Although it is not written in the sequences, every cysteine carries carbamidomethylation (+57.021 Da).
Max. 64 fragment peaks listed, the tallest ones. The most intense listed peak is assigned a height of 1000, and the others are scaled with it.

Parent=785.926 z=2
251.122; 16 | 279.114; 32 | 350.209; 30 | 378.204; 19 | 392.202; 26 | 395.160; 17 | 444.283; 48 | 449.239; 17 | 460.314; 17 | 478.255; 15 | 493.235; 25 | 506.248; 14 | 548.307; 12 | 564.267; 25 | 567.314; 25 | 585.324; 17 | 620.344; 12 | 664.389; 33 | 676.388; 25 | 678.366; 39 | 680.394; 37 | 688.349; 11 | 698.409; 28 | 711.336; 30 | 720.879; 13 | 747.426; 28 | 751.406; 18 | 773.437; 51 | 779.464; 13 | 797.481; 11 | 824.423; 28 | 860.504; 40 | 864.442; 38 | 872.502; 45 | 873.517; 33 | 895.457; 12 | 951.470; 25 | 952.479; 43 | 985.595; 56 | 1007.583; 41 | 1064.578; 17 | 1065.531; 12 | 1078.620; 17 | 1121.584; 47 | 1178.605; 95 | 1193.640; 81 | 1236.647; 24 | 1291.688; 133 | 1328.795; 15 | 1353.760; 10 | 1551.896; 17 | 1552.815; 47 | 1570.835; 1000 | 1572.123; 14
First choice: K(+86.04)YDAFLASESLIK
Estimated confidence: 90%
Chemical formula: C73H115N15O23
Calculated mass: 1569.8290 Da
Organism: Mus musculus
Identified fragments:
* 460.31 = y4
* 676.39 = y6
* 747.43 = y7
* 860.50 = y8
* 1007.58 = y9
* 1078.62 = y10
* 1193.64 = y11
* 378.20 = b2
* 493.24 = b3
* 564.27 = b4
* 711.34 = b5
* 824.42 = b6
* 895.46 = b7
* 350.21 = a2
* 1570.84 = precursor

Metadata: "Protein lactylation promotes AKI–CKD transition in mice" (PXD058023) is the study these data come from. The sample was taken from Mus musculus. Conditions of this sample: material: kidney. The proteins underwent trypsin digestion. Measurements were performed with timsTOF Pro as the instrument. These are deconvoluted peaks, so an ion of higher charge, the precursor included, can appear at its 1+ m/z.